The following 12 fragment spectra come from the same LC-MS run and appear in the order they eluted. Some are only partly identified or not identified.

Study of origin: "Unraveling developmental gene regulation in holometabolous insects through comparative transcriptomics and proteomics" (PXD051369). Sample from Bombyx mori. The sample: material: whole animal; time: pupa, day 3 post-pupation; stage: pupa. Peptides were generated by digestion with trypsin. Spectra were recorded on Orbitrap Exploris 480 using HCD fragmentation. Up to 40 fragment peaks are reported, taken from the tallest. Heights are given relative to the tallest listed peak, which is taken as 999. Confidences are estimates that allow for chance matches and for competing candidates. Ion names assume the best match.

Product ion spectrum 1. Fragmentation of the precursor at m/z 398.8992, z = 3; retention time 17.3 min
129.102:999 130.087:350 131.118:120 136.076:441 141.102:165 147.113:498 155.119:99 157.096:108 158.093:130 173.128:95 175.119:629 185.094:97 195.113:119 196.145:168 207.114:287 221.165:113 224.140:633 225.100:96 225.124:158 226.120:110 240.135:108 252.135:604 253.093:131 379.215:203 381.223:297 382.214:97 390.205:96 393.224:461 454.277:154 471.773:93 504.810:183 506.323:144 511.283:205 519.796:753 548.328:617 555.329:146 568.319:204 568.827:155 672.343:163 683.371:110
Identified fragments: y1 at 175.119, y6 at 672.343, y9^2 at 519.796, y1-NH3 at 158.093, y9-NH3^2 at 511.283, b4-NH3 at 506.323, precursor-NH3^3 at 393.224
Best match: RPLRPQASNR (prob. 0.70); or another sequence or form (prob. 0.30)

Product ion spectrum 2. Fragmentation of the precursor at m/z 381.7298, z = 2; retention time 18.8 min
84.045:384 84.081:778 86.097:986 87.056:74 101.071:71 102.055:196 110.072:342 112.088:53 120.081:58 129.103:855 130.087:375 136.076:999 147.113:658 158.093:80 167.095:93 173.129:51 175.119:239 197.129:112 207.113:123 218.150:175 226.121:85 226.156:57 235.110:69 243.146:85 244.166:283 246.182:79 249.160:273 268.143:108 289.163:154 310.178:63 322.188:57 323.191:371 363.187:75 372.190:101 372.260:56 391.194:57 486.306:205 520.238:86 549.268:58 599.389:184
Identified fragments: -
Best match: unassigned

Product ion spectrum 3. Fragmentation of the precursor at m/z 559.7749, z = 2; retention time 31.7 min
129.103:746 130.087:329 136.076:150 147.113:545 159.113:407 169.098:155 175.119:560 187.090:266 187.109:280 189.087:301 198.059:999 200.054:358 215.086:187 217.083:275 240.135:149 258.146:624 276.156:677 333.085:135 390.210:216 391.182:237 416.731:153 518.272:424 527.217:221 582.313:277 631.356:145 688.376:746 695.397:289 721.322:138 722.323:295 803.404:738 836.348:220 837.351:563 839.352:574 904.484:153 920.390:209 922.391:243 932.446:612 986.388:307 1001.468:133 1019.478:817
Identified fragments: y1 at 175.119, y3 at 390.210, y4 at 518.272, y5 at 631.356, y6 at 688.376, y7 at 803.404, y8 at 932.446, y9 at 1019.478, b2 at 187.109, y9-H2O at 1001.468, b2-H2O at 169.098, a2 at 159.113
Best match: VSEDGLQNTR (prob. 0.99)
Calculated monoisotopic mass: 1117.5364 Da
Precursor error: -1.0 ppm
Organism: Bombyx mori
Residues the ladder does not order: N8-T9

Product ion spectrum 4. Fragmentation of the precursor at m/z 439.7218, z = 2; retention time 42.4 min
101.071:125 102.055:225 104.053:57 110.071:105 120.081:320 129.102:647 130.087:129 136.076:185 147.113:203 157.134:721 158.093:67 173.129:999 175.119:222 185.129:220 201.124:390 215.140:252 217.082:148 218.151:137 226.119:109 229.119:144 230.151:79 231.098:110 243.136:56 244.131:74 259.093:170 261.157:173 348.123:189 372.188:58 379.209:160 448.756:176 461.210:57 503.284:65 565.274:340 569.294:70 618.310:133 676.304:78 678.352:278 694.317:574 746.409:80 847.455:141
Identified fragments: y1 at 175.119, y3 at 379.209, y5 at 565.274, y6 at 694.317, b2 at 185.129, y1-NH3 at 158.093, y6-H2O at 676.304, a2 at 157.134, immonium E at 102.055, immonium F at 120.081
Best match: ALEGEGFR (prob. 0.80); or another sequence or form (prob. 0.20)
Likely co-fragmented peptide: VEEITKDIENK, charge 3, m/z 439.90; its peaks: y1 at 147.113, b2 at 229.119, y2 at 261.157, y4 at 503.284, y5 at 618.310, y6 at 746.409, y7 at 847.455

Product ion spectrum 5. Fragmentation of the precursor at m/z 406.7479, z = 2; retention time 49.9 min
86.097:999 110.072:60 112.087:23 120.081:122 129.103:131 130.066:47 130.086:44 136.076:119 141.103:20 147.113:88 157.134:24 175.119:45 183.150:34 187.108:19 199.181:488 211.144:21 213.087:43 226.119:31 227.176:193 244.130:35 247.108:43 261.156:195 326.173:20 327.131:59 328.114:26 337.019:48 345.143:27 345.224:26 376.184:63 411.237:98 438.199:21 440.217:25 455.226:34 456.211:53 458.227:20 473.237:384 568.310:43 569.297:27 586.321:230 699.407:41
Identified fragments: y1 at 147.113, y2 at 261.156, y3 at 376.184, y4 at 473.237, y5 at 586.321, y6 at 699.407, b2 at 227.176, y1-H2O at 129.103, y1-NH3 at 130.086, y2-NH3 at 244.130, y4-H2O at 455.226, y4-NH3 at 456.211, y5-H2O at 568.310, y5-NH3 at 569.297, a2 at 199.181, internal LP-CO at 183.150, internal LP at 211.144, internal PD at 213.087, internal LPD at 326.173, internal PDN at 327.131, internal LPDN at 440.217, immonium L/I at 86.097
Best match: IILPDNK (prob. 0.98)
Calculated monoisotopic mass: 811.4804 Da
Precursor error: +1.1 ppm
Residues the ladder does not order: none

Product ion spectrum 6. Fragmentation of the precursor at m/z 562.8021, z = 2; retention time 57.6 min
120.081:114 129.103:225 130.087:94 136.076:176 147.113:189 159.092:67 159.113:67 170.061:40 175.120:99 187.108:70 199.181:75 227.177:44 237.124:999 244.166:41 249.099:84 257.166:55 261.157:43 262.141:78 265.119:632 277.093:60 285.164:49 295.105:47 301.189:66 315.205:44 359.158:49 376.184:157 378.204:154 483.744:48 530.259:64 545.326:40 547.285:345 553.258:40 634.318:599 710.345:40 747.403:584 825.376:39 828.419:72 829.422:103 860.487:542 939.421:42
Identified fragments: y1 at 175.120, y5 at 547.285, y6 at 634.318, y7 at 747.403, y8 at 860.487, b2 at 265.119, b3 at 378.204, y5-NH3 at 530.259, a2 at 237.124, internal LL-CO at 199.181, internal LL at 227.177, internal SPSS at 359.158, immonium Y at 136.076
Best match: TYLLSPSSTR (prob. 0.95)
Calculated monoisotopic mass: 1123.5873 Da
Precursor error: +2.1 ppm
Residues the ladder does not order: T1-Y2, P6-T9

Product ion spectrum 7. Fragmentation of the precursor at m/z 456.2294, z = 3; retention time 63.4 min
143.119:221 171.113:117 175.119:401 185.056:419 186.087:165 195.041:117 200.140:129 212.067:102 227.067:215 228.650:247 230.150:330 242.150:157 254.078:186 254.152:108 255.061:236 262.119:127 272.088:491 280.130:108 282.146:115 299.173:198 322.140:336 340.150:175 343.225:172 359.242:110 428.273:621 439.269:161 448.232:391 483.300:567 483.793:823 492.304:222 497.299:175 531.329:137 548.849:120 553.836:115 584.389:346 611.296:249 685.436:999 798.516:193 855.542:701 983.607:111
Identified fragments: -
Best match: unknown

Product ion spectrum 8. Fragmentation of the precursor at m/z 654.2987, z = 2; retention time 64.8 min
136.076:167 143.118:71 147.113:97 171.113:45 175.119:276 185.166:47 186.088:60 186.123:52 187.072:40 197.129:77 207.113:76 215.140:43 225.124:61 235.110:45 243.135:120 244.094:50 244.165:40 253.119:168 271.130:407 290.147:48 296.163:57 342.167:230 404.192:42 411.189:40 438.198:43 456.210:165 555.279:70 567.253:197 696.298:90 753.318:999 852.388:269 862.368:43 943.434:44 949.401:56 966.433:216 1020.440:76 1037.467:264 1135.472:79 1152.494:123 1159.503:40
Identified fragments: -
Best match: unassigned

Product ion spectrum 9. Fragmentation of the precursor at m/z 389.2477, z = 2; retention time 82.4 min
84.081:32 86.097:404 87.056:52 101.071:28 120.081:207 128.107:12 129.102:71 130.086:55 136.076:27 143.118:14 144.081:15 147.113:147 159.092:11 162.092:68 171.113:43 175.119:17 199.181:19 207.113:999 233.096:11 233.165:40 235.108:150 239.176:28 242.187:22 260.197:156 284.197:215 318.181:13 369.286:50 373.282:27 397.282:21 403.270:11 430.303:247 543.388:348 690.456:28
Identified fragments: y1 at 147.113, y2 at 260.197, y3 at 373.282, y4 at 430.303, y5 at 543.388, y6 at 690.456, b2 at 235.108, y1-H2O at 129.102, y1-NH3 at 130.086, y2-H2O at 242.187, a2 at 207.113, internal IG-CO at 143.118, internal IG at 171.113, internal IGL at 284.197, internal FIG at 318.181, internal IGLI at 397.282, immonium K-NH3 at 84.081, immonium L/I at 86.097, immonium F at 120.081
Best match: SFIGLIK (prob. 0.98)
Calculated monoisotopic mass: 776.4796 Da
Precursor error: +1.6 ppm
Organism: Bombyx mori
Residues the ladder does not order: none

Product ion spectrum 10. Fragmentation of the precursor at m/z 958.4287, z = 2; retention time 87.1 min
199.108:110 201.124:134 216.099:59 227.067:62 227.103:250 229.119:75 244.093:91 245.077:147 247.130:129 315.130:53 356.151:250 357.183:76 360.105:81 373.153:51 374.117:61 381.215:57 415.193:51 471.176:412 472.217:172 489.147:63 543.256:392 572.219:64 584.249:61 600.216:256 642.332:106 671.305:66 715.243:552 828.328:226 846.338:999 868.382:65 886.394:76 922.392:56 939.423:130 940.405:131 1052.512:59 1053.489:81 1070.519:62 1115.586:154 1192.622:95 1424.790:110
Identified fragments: y2 at 247.130, y7 at 846.338, b2 at 229.119, b3 at 357.183, b6 at 671.305, b8 at 886.394, b10 at 1070.519, y7-H2O at 828.328, b8-H2O at 868.382, b9-H2O at 939.423, b9-NH3 at 940.405, b10-H2O at 1052.512, b10-NH3 at 1053.489, a2 at 201.124, internal QDA at 315.130, internal DED at 360.105, internal AQNT at 415.193, internal PEED at 471.176, internal EDED at 489.147, internal PEEDE at 600.216, internal PEEDED at 715.243
Best match: DLQDAQNTALPEEDEDL (prob. 0.90)
Calculated monoisotopic mass: 1914.8331 Da
Precursor error: +5.1 ppm
Organism: Bombyx mori
Residues the ladder does not order: D1-L2, D4-Q6, N7-T8, A9-L10, P11-E15, D16-L17

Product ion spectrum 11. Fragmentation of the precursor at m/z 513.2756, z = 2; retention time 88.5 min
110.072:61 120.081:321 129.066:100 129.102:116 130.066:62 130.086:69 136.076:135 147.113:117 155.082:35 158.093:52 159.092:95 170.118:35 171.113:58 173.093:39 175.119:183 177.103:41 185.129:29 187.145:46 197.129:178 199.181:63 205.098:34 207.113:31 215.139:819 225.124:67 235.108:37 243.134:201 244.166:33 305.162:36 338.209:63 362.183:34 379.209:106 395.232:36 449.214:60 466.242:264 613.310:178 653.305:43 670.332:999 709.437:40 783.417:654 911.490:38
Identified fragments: y1 at 175.119, y3 at 379.209, y4 at 466.242, y5 at 613.310, y6 at 670.332, y7 at 783.417, b2 at 243.134, y1-NH3 at 158.093, y2-NH3 at 305.162, y3-NH3 at 362.183, y4-NH3 at 449.214, y6-NH3 at 653.305, b2-H2O at 225.124, b3-H2O at 338.209, b4-H2O at 395.232, a2 at 215.139, internal IG at 171.113, internal GF-CO at 177.103, internal GF at 205.098, internal FS-CO at 207.113, internal FS at 235.108, immonium F at 120.081
Best match: EIIGFSGFR (prob. 0.99)
Calculated monoisotopic mass: 1024.5342 Da
Precursor error: +2.4 ppm
Organism: Bombyx mori
Residues the ladder does not order: E1-I2, G7-F8

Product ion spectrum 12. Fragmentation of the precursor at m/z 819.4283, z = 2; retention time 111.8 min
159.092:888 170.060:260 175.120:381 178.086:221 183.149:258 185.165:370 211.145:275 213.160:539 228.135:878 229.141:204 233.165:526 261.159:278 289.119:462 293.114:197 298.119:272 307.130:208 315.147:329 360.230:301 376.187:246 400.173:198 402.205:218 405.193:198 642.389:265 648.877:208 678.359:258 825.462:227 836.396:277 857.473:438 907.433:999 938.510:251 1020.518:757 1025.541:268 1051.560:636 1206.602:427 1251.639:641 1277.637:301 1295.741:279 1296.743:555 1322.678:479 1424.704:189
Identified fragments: -
Best match: unidentified
Part of the spectrum fits: VLFAWIAQETTAMR, charge 2, m/z 818.93; its peaks: y1 at 175.120, b2 at 213.160, b3 at 360.230, y7 at 836.396, y8 at 907.433, y9 at 1020.518, y11 at 1277.637, y12 at 1424.704